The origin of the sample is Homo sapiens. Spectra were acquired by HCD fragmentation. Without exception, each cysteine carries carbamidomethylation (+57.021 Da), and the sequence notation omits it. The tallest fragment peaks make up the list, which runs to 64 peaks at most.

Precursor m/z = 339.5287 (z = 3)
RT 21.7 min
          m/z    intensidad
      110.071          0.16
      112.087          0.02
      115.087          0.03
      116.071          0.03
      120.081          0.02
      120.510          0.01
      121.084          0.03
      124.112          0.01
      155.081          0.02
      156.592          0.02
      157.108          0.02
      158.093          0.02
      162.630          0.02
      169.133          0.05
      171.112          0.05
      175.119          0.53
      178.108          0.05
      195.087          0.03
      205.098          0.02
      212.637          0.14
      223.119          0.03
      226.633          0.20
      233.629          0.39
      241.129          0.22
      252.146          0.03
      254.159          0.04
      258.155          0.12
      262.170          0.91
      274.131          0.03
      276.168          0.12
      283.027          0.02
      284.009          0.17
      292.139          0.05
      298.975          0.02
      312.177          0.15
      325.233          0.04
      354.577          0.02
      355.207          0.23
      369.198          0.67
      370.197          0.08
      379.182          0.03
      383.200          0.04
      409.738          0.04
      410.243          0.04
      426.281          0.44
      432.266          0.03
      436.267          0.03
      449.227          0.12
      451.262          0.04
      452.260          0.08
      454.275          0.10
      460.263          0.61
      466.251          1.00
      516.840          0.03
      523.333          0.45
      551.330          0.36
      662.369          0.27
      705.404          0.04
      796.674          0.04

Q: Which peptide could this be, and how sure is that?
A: {"PTRPVPGHR": "99%"}

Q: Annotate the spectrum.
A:
  175.119 y1
  312.177 y2
  156.592 y2^2+
  369.198 y3
  466.251 y4
  233.629 y4^2+
  662.369 y6
  409.738 y7^2+
  460.263 y8^2+
  355.207 b3
  178.108 b3^2+
  452.260 b4
  226.633 b4^2+
  551.330 b5
  276.168 b5^2+
  705.404 b7
  157.108 y1-H2O
  158.093 y1-NH3
  449.227 y4-NH3
  451.262 y8-H2O^2+
  171.112 a2
  523.333 a5
  155.081 PG internal
  195.087 GH internal
  254.159 RP internal
  258.155 TR internal
  292.139 PGH internal
  454.275 TRPV internal
  110.071 imm. H
  112.087 imm. R-NH3

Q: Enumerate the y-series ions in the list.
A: y1, y2, y3, y4, y6, y7 and y8.

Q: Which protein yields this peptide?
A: Protein sprouty homolog 1 (SPRY1, O43609), residues 141 to 149.

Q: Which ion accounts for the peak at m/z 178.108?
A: The ion b3^2+ gives the peak at m/z 178.108; it corresponds to the first 3 residues (PTR), charge 2+.